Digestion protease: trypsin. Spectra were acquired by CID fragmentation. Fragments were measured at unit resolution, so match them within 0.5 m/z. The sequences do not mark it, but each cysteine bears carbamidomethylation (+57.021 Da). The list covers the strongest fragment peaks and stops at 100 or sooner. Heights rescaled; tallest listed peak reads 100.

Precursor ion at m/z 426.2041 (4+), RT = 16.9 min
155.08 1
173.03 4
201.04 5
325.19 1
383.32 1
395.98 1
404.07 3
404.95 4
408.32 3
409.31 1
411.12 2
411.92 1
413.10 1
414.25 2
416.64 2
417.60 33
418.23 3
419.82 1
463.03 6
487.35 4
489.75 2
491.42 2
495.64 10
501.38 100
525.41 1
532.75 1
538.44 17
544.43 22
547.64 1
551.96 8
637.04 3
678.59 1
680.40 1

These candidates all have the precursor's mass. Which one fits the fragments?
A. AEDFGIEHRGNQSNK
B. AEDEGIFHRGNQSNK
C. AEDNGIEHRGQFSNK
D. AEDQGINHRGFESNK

C fits best. Match counts for b and y ions: 6 for A, 6 for B, 11 for C and 8 for D.

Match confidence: near certain, 99%
Identified fragments:
* 201.04 = b2+
* 495.64 = y13-H2O+++ or y4+
* 501.38 = y13+++
* 538.44 = y14-H2O+++
* 544.43 = y14+++
* 551.96 = y9++
* 637.04 = y11++